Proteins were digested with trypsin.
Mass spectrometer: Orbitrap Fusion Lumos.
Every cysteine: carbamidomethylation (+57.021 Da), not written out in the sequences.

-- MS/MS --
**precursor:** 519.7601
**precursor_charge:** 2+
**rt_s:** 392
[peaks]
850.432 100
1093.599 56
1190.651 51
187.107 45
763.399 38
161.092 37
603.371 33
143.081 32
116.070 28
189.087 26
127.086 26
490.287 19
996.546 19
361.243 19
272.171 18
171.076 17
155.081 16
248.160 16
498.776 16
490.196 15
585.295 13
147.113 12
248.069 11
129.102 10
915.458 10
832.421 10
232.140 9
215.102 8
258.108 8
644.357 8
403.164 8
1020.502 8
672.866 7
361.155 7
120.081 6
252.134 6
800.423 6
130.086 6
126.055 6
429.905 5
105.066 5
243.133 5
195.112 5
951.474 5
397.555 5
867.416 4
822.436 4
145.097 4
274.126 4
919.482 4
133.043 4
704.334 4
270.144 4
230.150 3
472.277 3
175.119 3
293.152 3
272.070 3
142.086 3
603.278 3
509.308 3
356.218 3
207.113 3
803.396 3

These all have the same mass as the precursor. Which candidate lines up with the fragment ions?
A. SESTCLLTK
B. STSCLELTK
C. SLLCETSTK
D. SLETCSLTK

Best fit: B
Compare the matched b and y ions: 5 for A, 9 for B, 5 for C and 4 for D.

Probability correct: 99%
Annotated peaks: y1-H2O = 129.102 | y1-NH3 = 130.086 | imm(C(cam)) = 133.043 | y1 = 147.113 | a2 = 161.092 | b2-H2O = 171.076 | b2 = 189.087 | y2-H2O = 230.150 | int. LE = 243.133 | int. SC = 248.069 | y2 = 248.160 | b3-H2O = 258.108 | int. LEL = 356.218 | int. SCL = 361.155 | y3 = 361.243 | int. CLE = 403.164 | y4-H2O = 472.277 | int. SCLE = 490.196 | y4 = 490.287 | y5 = 603.371 | y6 = 763.399 | y7-H2O = 832.421 | y7 = 850.432 | y8 = 951.474